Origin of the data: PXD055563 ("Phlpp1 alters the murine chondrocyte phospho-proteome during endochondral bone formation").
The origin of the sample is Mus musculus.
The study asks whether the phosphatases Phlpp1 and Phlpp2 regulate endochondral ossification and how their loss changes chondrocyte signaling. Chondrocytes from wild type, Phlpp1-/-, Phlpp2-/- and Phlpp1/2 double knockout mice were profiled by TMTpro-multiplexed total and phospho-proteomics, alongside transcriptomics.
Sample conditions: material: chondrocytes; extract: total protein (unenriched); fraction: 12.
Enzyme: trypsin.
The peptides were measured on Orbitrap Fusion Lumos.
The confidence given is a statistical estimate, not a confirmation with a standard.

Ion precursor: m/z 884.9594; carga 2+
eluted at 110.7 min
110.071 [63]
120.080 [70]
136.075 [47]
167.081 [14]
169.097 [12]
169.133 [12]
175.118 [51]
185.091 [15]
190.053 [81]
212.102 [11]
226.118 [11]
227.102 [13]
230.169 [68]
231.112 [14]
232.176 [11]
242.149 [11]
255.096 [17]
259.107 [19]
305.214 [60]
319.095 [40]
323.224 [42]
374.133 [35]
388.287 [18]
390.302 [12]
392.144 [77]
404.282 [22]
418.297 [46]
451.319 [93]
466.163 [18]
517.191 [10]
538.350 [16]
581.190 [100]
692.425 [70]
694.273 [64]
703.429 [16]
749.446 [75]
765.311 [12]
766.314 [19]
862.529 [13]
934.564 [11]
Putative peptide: (ac)-M(ox)EFDLAAALGPGSK(tmtpro)
Conf.: 0.99
Modifications: acetylation on the N-terminus, oxidation on M1 and a TMTpro tag on K14 | Theoretical neutral mass: 1767.9038 Da | Precursor error: +0.3 ppm | Bond coverage: 11 of 13
Fragment matches:
110.071 [63] <none>
120.080 [70] <immonium F>
136.075 [47] <none>
167.081 [14] <none>
169.097 [12] <none>
169.133 [12] <none>
175.118 [51] <none>
185.091 [15] <none>
190.053 [81] <b(1)+>
212.102 [11] <internal-GPG>
226.118 [11] <none>
227.102 [13] <none>
230.169 [68] <none>
231.112 [14] <none>
232.176 [11] <none>
242.149 [11] <internal-ALG>
255.096 [17] <b(2)-CH4SO+>
259.107 [19] <none>
305.214 [60] <intact tag>
319.095 [40] <b(2)+>
323.224 [42] <none>
374.133 [35] <internal-EFD-H2O>
388.287 [18] <none>
390.302 [12] <none>
392.144 [77] <internal-EFD>
404.282 [22] <none>
418.297 [46] <none>
451.319 [93] <y(1)+>
466.163 [18] <b(3)+>
517.191 [10] <b(4)-CH4SO+>
538.350 [16] <y(2)+>
581.190 [100] <b(4)+>
692.425 [70] <y(4)+>
694.273 [64] <b(5)+>
703.429 [16] <none>
749.446 [75] <y(5)+>
765.311 [12] <b(6)+>
766.314 [19] <none>
862.529 [13] <y(6)+>
934.564 [11] <none>